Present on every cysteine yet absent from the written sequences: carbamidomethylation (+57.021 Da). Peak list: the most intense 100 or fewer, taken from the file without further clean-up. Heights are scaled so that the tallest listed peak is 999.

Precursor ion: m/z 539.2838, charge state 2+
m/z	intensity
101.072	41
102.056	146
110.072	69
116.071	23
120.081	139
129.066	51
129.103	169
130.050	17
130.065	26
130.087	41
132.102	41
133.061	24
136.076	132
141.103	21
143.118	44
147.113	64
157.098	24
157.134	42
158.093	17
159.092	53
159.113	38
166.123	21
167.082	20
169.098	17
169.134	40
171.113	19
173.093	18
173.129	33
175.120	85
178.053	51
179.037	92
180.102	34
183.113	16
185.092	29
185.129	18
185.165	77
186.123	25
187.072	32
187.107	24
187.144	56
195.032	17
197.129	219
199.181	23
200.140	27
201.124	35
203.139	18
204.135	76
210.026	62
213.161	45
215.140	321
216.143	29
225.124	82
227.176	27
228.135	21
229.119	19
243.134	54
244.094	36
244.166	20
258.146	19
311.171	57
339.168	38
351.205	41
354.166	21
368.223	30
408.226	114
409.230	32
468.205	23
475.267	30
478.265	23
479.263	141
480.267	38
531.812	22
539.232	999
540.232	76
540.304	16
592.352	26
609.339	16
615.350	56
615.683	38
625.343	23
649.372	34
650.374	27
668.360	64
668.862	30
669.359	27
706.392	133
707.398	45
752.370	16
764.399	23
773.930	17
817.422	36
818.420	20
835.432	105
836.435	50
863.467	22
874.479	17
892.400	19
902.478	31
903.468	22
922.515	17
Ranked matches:
1) EIEGGIAGFGK (0.99)
Modifications: none | Formula: C48H76N12O16 | Mass error: +2.6 ppm | Bonds covered: 9 of 10 | Precursor neutral mass: 1076.553 Da | Specificity: one end was not made by the enzyme | Order not shown by the fragments: E1-I2
Annotated peaks: 102.056: a1 | 120.081: Imm-F | 129.103: y1-H2O | 130.087: y1-NH3 | 147.113: y1 | 186.123: y2-H2O | 187.107: y2-NH3 | 204.135: y2 | 215.140: a2 | 216.143: a2 isotope | 225.124: b2-H2O | 228.135: internal-GGI | 243.134: b2 | 244.094: internal-EGG | 351.205: y3 | 354.166: b3-H2O | 408.226: y4 | 409.230: y4 isotope | 468.205: b5-H2O | 479.263: y5 | 480.267: y5 isotope | 592.352: y6 | 649.372: y7 | 650.374: y7 isotope | 706.392: y8 | 707.398: y8 isotope | 817.422: y9-H2O | 818.420: y9-H2O isotope | 835.432: y9 | 836.435: y9 isotope

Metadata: The digesting enzyme was trypsin. How were the spectra acquired? On Q Exactive, using HCD.